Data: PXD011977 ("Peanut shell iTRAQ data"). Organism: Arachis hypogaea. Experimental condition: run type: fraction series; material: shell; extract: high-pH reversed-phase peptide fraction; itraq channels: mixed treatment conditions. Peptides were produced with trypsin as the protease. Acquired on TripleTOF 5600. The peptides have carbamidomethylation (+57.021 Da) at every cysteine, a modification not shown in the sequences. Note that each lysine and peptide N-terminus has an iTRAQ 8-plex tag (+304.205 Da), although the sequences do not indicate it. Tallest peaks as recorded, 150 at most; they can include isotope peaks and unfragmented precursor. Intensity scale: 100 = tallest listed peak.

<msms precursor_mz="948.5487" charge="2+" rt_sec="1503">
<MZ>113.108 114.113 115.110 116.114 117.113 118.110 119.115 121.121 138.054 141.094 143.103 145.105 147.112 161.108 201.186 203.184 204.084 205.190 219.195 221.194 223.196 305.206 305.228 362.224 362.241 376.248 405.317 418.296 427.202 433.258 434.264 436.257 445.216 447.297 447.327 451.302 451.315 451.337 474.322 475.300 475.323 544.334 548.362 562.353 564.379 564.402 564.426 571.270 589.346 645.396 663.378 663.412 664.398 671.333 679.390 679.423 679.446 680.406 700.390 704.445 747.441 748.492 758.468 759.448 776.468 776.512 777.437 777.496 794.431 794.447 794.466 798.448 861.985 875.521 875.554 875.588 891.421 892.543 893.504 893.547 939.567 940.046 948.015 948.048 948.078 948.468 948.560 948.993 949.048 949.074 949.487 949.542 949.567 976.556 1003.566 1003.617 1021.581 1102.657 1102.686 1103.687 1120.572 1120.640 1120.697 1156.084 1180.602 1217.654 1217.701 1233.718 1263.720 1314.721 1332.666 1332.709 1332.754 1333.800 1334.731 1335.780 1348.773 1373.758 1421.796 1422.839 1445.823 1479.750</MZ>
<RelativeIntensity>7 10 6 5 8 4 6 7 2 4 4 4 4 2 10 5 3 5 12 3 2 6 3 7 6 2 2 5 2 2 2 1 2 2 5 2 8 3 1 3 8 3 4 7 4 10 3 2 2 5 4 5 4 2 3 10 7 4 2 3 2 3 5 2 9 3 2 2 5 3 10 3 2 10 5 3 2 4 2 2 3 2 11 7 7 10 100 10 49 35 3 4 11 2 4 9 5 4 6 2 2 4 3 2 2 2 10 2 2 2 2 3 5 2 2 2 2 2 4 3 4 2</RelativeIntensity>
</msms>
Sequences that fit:
1) GISTIVQVN[+0.9840]DLK	98%
Modified residues: deamidation on N9
Mass error: -19.0 ppm
Cleavages seen: 11 of 11
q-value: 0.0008
Measured neutral mass: 1895.083 Da
Identified fragments: reporter ion (113.11); reporter ion (114.11); reporter ion (115.11); reporter ion (116.11); reporter ion (117.11); reporter ion (118.11); reporter ion (119.12); reporter ion (121.12); whole tag (305.21); b1 (362.24); a2 (447.33); y1 (451.32); b2 (475.32); b3-H2O (544.33); b3 (562.35); y2 (564.40); b4-H2O (645.40); b4 (663.41); y3 (679.42); a5 (748.49); b5-H2O (758.47); y11-NH3^2 (759.45); b5 (776.47); y4-NH3 (777.44); y4 (794.45); y5-H2O (875.52); b6 (875.55); y5 (893.50); p-H2O^2 (939.57); p-NH3^2 (940.05); p^2 (948.56); p^2 13C (949.05); p^2 13C (949.07); p^2 13C2 (949.54); p^2 13C2 (949.57); y6-H2O (1003.57); b7 (1003.62); y6 (1021.58); y7-H2O (1102.66); b8 (1102.69); b8 13C (1103.69); y7 (1120.64); b9 (1217.70); y8 (1233.72); b10-H2O (1314.72); b10 (1332.71); y9 (1334.73); y10 (1421.80); b11 (1445.82)